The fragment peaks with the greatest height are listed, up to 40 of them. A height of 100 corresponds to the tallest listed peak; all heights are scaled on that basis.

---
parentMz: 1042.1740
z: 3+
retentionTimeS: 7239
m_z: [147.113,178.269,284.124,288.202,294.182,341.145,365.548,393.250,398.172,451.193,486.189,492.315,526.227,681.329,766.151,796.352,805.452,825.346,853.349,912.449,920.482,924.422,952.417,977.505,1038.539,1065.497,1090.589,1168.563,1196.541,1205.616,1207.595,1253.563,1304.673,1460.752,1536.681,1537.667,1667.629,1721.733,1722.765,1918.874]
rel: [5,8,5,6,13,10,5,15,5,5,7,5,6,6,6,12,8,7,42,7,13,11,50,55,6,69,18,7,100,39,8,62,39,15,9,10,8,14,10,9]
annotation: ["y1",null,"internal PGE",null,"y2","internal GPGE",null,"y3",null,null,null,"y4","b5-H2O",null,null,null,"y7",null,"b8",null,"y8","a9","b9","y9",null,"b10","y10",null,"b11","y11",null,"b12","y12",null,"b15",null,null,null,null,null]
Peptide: (-17.03)-QFPTSGDHVLMGPGEGAGVVDIGDNQAVVFK (confident, 99%)
Modified residues: cyclisation to pyroglutamate on the N-terminus; Cleavages seen: 16 of 30; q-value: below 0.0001

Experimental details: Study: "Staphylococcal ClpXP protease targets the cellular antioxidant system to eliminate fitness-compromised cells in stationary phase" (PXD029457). Origin (species): Staphylococcus aureus. Protein cleavage by trypsin. Note that the instrument was Orbitrap Fusion Lumos.